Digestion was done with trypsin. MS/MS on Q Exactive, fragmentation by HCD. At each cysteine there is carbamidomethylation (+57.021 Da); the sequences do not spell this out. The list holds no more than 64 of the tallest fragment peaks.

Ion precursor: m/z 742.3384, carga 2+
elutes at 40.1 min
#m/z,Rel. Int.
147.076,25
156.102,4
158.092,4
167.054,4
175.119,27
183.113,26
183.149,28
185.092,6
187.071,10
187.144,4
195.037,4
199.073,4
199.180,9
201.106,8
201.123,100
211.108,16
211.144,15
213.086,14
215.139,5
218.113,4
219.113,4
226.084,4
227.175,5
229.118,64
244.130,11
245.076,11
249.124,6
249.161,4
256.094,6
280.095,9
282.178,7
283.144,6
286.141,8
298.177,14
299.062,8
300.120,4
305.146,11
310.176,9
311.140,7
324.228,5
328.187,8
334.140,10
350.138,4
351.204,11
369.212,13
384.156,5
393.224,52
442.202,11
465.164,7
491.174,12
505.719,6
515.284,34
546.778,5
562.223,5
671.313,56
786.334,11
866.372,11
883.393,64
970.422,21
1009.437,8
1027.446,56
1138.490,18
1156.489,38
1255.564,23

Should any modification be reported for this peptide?
None to report.

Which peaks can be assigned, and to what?
201.123: a2
883.393: y7
229.118: b2
1027.446: y9
671.313: y5
393.224: y3
1156.489: y10
175.119: y1
1255.564: y11
970.422: y8
211.108: b2-18
213.086: internal PD
491.174: internal PDYD
866.372: y7-17
786.334: y6
442.202: y7^2+
187.071: internal EG
334.140: internal DAF
310.176: b3-18
1009.437: y9-18
286.141: internal VEG
328.187: b3
465.164: internal DYDA
185.092: internal SP
505.719: y9-17^2+
158.092: y1-17
219.113: internal AF
300.120: internal SPD

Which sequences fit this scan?
1. EVVEGSPDYDAFR | 0.99